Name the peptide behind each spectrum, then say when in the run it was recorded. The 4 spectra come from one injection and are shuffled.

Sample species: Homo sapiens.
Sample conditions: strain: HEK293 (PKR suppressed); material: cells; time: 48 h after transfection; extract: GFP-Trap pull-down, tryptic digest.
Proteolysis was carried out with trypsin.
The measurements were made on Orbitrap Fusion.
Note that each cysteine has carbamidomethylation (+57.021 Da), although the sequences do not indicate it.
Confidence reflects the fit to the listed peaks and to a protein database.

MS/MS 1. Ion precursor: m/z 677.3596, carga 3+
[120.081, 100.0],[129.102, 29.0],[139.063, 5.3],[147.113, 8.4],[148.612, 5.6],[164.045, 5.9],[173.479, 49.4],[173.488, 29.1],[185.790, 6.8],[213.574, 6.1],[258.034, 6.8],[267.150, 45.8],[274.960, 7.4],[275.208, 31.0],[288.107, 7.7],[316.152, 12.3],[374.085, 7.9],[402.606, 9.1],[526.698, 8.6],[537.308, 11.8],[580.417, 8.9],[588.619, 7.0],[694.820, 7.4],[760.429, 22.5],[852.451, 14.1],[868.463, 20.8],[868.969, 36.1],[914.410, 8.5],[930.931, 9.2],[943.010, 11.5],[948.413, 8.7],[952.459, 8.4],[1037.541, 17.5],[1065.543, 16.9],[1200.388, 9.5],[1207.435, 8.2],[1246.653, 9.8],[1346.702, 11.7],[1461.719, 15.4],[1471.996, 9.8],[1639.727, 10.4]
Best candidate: FFTDLRDGIISDIFDKK
Confidence: very high, 99%
Other candidates: none found
Explained peaks: 147.113 -> y1; 275.208 -> y2; 537.308 -> y4; 852.451 -> y7; 760.429 -> y13++; 868.463 -> y15++; 952.459 -> b8; 1065.543 -> b9; 129.102 -> y1-H2O; 267.150 -> a2; 1037.541 -> a9; 316.152 -> ISD internal; 120.081 -> immonium F; 868.969 -> y15++ iso1
RT (min): 92.9

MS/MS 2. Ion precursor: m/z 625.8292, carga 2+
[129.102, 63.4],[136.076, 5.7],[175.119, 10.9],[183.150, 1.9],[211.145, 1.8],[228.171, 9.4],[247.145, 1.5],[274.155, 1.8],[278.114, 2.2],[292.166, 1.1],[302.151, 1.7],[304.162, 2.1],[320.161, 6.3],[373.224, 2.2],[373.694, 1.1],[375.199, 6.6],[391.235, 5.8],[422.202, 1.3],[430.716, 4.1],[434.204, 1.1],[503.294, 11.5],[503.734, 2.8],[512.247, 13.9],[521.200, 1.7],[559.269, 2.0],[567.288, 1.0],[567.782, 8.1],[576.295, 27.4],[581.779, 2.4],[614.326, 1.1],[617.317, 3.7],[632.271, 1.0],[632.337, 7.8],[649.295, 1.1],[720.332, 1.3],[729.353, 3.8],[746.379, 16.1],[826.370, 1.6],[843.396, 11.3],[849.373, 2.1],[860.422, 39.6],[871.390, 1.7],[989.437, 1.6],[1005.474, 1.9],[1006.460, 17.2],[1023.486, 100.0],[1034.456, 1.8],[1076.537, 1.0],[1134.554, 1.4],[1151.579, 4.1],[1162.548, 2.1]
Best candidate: VKYNNEKAER
Confidence: very high, 99%
Other candidates: none found
Explained peaks: 175.119 -> y1; 304.162 -> y2; 375.199 -> y3; 503.294 -> y4; 632.337 -> y5; 746.379 -> y6; 373.694 -> y6++; 860.422 -> y7; 430.716 -> y7++; 1023.486 -> y8; 512.247 -> y8++; 1151.579 -> y9; 576.295 -> y9++; 228.171 -> b2; 391.235 -> b3; 1076.537 -> b9; 614.326 -> y5-H2O; 729.353 -> y6-NH3; 843.396 -> y7-NH3; 422.202 -> y7-NH3++; 1005.474 -> y8-H2O; 1006.460 -> y8-NH3; 503.734 -> y8-NH3++; 1134.554 -> y9-NH3; 567.288 -> y9-H2O++; 567.782 -> y9-NH3++; 211.145 -> b2-NH3; 373.224 -> b3-H2O; 617.317 -> prec-NH3++; 278.114 -> YN internal; 292.166 -> KY internal; 521.200 -> YNNE internal; 136.076 -> immonium Y
RT (min): 18.8

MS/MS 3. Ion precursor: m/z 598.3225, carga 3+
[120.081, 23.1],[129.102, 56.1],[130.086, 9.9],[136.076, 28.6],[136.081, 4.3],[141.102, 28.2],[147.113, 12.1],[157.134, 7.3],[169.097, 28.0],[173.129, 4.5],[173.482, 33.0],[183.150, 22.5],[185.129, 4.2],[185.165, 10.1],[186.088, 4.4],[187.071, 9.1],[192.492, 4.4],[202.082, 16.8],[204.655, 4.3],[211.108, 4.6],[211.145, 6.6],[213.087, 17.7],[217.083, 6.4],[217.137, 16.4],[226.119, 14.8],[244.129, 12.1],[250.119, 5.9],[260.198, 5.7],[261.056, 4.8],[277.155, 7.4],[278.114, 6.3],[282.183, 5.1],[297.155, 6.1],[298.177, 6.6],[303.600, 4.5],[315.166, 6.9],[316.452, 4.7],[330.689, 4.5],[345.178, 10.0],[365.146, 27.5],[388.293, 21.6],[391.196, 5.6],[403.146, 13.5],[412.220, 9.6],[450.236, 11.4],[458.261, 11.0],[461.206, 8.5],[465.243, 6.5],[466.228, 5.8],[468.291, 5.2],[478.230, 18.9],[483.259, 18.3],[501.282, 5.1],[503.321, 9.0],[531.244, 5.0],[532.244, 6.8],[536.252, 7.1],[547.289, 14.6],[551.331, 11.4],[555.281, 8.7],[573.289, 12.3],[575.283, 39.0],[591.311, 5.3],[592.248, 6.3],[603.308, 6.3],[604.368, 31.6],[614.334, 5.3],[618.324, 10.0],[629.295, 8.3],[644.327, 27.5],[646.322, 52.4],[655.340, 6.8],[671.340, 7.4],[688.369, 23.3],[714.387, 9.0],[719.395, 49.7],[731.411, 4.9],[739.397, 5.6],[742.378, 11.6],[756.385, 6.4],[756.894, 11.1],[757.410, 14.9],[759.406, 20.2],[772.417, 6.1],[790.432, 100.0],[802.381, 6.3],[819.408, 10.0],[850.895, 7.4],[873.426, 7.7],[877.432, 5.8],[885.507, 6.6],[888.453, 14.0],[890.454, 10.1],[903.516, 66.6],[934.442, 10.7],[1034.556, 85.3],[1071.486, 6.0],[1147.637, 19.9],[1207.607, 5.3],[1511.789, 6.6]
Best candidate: APISNYIMLADTDKIK
Confidence: very high, 99%
Other candidates: none found
Explained peaks: 147.113 -> y1; 260.198 -> y2; 388.293 -> y3; 503.321 -> y4; 604.368 -> y5; 719.395 -> y6; 790.432 -> y7; 903.516 -> y8; 1034.556 -> y9; 1147.637 -> y10; 1511.789 -> y13; 169.097 -> b2; 282.183 -> b3; 483.259 -> b5; 646.322 -> b6; 759.406 -> b7; 890.454 -> b8; 129.102 -> y1-H2O; 130.086 -> y1-NH3; 772.417 -> y7-H2O; 885.507 -> y8-H2O; 465.243 -> b5-H2O; 466.228 -> b5-NH3; 629.295 -> b6-NH3; 742.378 -> b7-NH3; 873.426 -> b8-NH3; 141.102 -> a2; 618.324 -> a6; 731.411 -> a7; 157.134 -> LA-CO internal; 183.150 -> PI-CO internal; 185.129 -> LA internal; 187.071 -> AD internal; 202.082 -> SN internal; 211.145 -> PI internal; 217.083 -> DT internal; 244.129 -> DK internal; 250.119 -> NY-CO internal; 277.155 -> YI internal; 278.114 -> NY internal; 297.155 -> ISN-H2O internal; 298.177 -> PIS internal; 315.166 -> ISN internal; 345.178 -> TDK internal; 365.146 -> SNY internal; 391.196 -> NYI internal; 403.146 -> ADTD internal; 412.220 -> PISN internal; 458.261 -> TDKI internal; 478.230 -> ISNY internal; 575.283 -> PISNY internal; 688.369 -> PISNYI internal; 136.076 -> immonium Y
RT (min): 66.0

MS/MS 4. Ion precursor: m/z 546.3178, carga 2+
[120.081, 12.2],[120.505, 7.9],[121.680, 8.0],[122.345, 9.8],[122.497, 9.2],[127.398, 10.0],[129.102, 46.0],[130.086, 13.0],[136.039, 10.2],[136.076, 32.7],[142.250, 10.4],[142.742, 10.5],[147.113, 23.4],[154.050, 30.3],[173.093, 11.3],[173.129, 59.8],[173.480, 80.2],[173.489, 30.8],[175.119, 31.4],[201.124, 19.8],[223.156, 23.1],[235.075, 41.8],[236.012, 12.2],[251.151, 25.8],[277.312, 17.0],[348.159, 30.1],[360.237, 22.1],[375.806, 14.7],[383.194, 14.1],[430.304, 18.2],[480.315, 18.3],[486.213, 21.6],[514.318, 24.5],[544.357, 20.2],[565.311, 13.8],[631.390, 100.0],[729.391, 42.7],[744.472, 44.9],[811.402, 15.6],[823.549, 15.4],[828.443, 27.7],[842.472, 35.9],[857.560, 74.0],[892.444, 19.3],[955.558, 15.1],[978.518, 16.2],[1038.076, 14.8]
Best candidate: SM(ox)LLSAIGKR
Confidence: very high, 99%
Other candidates: none found
Explained peaks: 175.119 -> y1; 360.237 -> y3; 544.357 -> y5; 631.390 -> y6; 744.472 -> y7; 857.560 -> y8; 235.075 -> b2; 348.159 -> b3; 514.318 -> prec-CH4SO++
RT (min): 36.5